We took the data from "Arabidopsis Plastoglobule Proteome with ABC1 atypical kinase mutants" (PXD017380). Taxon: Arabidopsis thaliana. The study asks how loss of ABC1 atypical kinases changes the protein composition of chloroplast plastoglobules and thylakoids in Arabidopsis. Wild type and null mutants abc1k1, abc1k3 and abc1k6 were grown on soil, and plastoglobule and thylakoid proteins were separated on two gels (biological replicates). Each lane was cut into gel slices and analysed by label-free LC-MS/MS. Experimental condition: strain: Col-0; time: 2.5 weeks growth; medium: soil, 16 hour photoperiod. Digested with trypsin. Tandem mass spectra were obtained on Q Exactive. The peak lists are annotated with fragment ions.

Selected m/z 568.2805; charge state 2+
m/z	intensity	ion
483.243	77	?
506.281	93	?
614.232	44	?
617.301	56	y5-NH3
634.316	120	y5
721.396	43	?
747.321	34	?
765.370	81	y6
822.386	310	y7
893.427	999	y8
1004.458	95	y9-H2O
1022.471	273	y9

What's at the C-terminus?
Lysine (K)

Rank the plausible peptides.
LEAGMQDMLK
Match confidence: firm, 99%

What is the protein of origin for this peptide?
Peptidyl-prolyl cis-trans isomerase CYP38, chloroplastic (CYP38, Q9SSA5), residues 180 to 189; number of other genes with the same peptide: 1.

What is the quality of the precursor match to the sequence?
The calculated m/z equals 568.2779; accordingly, the error equals +4.5 ppm.